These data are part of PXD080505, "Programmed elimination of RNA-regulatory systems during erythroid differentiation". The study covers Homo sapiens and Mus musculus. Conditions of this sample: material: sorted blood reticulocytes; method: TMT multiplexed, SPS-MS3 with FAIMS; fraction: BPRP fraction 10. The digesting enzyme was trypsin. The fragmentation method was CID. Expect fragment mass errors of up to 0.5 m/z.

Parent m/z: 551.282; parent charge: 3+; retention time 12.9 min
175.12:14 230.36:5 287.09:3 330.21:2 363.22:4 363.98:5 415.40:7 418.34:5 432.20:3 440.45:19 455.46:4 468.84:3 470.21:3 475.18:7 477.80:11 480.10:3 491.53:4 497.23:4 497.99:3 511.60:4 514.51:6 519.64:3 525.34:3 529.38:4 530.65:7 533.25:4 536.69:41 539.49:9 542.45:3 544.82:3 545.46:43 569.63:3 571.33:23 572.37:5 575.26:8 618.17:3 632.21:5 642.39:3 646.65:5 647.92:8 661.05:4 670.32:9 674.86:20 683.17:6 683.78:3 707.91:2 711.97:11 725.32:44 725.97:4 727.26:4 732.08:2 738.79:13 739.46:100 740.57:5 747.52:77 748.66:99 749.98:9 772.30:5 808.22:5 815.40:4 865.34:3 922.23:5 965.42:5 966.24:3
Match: [+229.1629]-GAGVGVGGGGTGVGGGER, carrying a sodium ion in place of a proton (+21.982 Da) at an undetermined site
Estimated probability: 0.90
Protein match: OTU domain-containing protein 5 (Otud5, Q3U2S4) | Protein positions: 33-50 | Species: Mus musculus | Measured neutral mass: 1650.824 Da
Labelled peaks: y_1 = 175.12, b_3 = 415.40, y_4 = 440.45, y_5 = 497.23, b_4 = 514.51, parent-H2O^3 = 545.46, b_5 = 571.33, b_5 13C = 572.37, y_16^2 = 647.92, b_6 = 670.32, b_17^2 = 739.46